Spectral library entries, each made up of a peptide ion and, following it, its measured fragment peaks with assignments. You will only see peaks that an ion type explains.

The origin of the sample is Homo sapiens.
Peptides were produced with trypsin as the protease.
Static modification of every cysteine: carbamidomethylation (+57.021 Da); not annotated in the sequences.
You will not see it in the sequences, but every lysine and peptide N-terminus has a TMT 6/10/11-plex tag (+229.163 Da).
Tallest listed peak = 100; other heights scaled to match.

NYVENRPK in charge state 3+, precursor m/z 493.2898
m=102.055 h=11 "Imm-E", m=112.087 h=13 "Imm-R-NH3", m=136.076 h=24 "Imm-Y", m=230.170 h=69 "tag ion", m=316.217 h=7 "a1",
m=344.214 h=35 "b1", m=363.728 h=6 "y4-NH3++", m=376.276 h=32 "y1", m=473.329 h=100 "y2", m=479.283 h=21 "a2",
m=503.269 h=6 "b6++", m=507.276 h=65 "b2", m=567.830 h=6 "y7++", m=578.351 h=9 "a3", m=606.344 h=35 "b3",
m=612.401 h=6 "y3-NH3", m=707.391 h=7 "a4", m=735.386 h=26 "b4", m=743.471 h=30 "y4", m=849.431 h=10 "b5",
m=855.486 h=7 "y5-NH3"
Reliability: confident